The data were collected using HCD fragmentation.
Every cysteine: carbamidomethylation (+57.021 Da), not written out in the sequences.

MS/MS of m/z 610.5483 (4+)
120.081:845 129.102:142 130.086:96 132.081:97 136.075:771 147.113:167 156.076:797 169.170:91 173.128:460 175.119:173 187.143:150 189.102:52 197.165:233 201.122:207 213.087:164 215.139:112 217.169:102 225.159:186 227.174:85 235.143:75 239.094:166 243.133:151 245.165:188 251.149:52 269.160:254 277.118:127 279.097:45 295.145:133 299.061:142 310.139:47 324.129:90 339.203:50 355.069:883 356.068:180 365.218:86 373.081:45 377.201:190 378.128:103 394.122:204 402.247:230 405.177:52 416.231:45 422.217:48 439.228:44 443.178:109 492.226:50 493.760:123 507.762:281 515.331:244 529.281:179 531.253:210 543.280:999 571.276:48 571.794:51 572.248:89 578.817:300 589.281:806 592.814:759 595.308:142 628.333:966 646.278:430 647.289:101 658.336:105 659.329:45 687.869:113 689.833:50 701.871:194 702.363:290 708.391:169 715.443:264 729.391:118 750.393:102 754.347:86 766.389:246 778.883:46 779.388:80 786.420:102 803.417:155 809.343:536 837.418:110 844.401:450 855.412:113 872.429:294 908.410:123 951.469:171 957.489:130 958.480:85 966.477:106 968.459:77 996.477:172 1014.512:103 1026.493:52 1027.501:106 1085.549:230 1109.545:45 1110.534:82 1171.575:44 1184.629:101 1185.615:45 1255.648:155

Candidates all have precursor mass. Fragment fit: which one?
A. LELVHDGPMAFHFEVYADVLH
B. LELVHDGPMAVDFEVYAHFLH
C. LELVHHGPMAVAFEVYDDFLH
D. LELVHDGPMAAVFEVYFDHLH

C, i.e. LELVHHGPMAVAFEVYDDFLH.

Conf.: very high, 99%
Identified fragments: 156.08 [y1], 269.16 [y2], 416.23 [y3], 531.25 [y4], 646.28 [y5], 809.34 [y6], 405.18 [y6++], 908.41 [y7], 243.13 [b2], 729.39 [b6], 786.42 [b7], 1014.51 [b9], 507.76 [b9++], 1085.55 [b10], 543.28 [b10++], 1184.63 [b11], 592.81 [b11++], 1255.65 [b12], 628.33 [b12++], 701.87 [b13++], 766.39 [b14++], 251.15 [y2-H2O], 215.14 [a2], 277.12 [internal FE], 279.10 [internal YD], 378.13 [internal DDF], 394.12 [internal YDD], 120.08 [imm(F)], 136.08 [imm(Y)]